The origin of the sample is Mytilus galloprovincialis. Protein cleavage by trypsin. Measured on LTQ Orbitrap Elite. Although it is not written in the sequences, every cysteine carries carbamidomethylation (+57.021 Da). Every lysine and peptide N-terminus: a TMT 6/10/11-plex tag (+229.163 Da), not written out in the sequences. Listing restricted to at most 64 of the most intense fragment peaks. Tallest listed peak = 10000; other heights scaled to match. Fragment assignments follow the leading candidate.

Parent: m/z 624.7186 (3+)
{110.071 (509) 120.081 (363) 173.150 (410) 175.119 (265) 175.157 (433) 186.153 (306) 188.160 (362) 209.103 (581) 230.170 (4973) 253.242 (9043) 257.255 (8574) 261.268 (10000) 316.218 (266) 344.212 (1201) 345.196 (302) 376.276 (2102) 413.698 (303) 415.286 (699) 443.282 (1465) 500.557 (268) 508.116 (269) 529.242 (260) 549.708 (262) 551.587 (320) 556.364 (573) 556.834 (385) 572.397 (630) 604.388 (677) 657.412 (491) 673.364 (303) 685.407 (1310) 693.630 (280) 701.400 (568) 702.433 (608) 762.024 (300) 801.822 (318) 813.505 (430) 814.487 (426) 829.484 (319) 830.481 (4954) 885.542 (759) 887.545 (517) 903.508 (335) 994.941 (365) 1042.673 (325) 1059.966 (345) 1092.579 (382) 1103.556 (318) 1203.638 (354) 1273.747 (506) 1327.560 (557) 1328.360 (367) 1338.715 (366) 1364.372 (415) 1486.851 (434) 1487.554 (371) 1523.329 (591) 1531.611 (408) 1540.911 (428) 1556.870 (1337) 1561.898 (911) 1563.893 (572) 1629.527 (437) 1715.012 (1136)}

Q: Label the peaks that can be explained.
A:
m/z 376.276: y1
m/z 604.388: y3
m/z 830.481: y5
m/z 344.212: b1
m/z 443.282: b2
m/z 556.364: b3
m/z 685.407: b4
m/z 1042.673: b5
m/z 316.218: a1
m/z 415.286: a2
m/z 657.412: a4
m/z 230.170: cleaved tag

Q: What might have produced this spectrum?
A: NVLEKPELDK
Assignment confidence: 0.99

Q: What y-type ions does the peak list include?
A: y1, y3 and y5.